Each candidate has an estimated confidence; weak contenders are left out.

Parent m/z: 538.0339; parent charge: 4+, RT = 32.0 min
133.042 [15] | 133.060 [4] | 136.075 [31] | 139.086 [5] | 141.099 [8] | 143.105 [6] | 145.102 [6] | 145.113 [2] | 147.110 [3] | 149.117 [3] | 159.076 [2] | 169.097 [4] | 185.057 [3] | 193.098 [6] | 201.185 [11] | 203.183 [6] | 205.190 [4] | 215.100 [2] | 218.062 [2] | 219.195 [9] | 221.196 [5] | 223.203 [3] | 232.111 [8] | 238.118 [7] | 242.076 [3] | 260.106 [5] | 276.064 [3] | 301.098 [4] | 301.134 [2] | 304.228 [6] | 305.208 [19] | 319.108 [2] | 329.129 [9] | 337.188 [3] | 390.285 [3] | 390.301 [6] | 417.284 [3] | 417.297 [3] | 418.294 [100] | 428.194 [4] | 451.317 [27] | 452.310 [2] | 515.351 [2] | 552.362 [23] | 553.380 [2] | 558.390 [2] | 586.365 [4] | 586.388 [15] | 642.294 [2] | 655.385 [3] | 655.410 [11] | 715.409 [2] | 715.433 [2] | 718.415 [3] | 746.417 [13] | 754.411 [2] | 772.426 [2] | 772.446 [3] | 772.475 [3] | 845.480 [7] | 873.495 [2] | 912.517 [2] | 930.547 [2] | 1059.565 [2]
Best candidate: (itraq8)-LPAC(cam)VVDC(cam)GTGYTK(itraq8) 99%
Modified residues: an iTRAQ 8-plex tag on the N-terminus, carbamidomethylation on C4, carbamidomethylation on C8 and an iTRAQ 8-plex tag on K14
Precursor mass error: -4.8 ppm
Intensity explained: 64%
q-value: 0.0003
From protein: Actin related protein 3 (ACTR3, A0ABI7YWM1)
Residues: 5-18
Protein's organism: Felis catus
Neutral mass: 2148.106 Da
Residues the ladder does not order: V6-D7, C8-G9
Ions assigned:
133.042 [15] imm(C(cam)) | 133.060 [4] ? | 136.075 [31] imm(Y) | 139.086 [5] ? | 141.099 [8] ? | 143.105 [6] ? | 145.102 [6] ? | 145.113 [2] ? | 147.110 [3] ? | 149.117 [3] ? | 159.076 [2] int. GT | 169.097 [4] int. PA | 185.057 [3] ? | 193.098 [6] ? | 201.185 [11] ? | 203.183 [6] ? | 205.190 [4] ? | 215.100 [2] int. VD | 218.062 [2] ? | 219.195 [9] ? | 221.196 [5] ? | 223.203 [3] ? | 232.111 [8] int. C(cam)V-CO | 238.118 [7] ? | 242.076 [3] ? | 260.106 [5] int. C(cam)V | 276.064 [3] int. DC(cam) | 301.098 [4] int. C(cam)GT-H2O | 301.134 [2] ? | 304.228 [6] ? | 305.208 [19] ? | 319.108 [2] int. C(cam)GT | 329.129 [9] int. PAC(cam) | 337.188 [3] ? | 390.285 [3] ? | 390.301 [6] a1 | 417.284 [3] ? | 417.297 [3] ? | 418.294 [100] b1 | 428.194 [4] int. PAC(cam)V | 451.317 [27] y1 | 452.310 [2] ? | 515.351 [2] b2 | 552.362 [23] y2 | 553.380 [2] ? | 558.390 [2] a3 | 586.365 [4] ? | 586.388 [15] b3 | 642.294 [2] int. PAC(cam)VVD | 655.385 [3] ? | 655.410 [11] ? | 715.409 [2] ? | 715.433 [2] y3 | 718.415 [3] a4 | 746.417 [13] b4 | 754.411 [2] ? | 772.426 [2] ? | 772.446 [3] y4 | 772.475 [3] ? | 845.480 [7] b5 | 873.495 [2] y5 | 912.517 [2] y6-H2O | 930.547 [2] ? | 1059.565 [2] b7

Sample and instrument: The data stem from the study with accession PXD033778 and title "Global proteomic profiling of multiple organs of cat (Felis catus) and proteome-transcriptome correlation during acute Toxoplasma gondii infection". Species sampled: Felis catus. Experimental condition: time: 7 days post-infection. Cleaved with trypsin. The mass spectrometer was TripleTOF 5600.